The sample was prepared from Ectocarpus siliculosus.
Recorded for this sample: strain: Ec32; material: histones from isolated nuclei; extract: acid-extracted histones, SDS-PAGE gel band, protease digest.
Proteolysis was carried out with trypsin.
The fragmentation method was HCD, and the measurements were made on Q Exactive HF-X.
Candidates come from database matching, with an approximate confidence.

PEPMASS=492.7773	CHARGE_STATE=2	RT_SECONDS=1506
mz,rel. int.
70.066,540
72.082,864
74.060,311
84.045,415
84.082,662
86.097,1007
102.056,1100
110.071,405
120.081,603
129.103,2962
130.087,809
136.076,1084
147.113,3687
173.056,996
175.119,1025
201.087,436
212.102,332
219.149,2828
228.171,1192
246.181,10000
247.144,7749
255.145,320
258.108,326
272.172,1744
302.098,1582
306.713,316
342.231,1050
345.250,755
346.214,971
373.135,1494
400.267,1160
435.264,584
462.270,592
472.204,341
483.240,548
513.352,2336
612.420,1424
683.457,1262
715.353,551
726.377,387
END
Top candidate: DGEAVIKPR (prob. 0.99)
Modified residues: none; Molecular formula: C42H73N13O14; Calculated mass: 983.5400 Da; Matched intensity: 36%; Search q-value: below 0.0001; Species: Ectocarpus siliculosus; Precursor neutral mass: 983.540 Da
Ions assigned:
70.066 P immonium
72.082 V immonium
84.045 E-H2O immonium
84.082 K-NH3 immonium
86.097 L/I immonium
102.056 E immonium
173.056 b2
175.119 y1
255.145 y2-NH3
258.108 internal-GEA
272.172 y2
302.098 b3
306.713 y5^2
342.231 y6^2
373.135 b4
400.267 y3
435.264 y8^2
472.204 b5
513.352 y4
612.420 y5
683.457 y6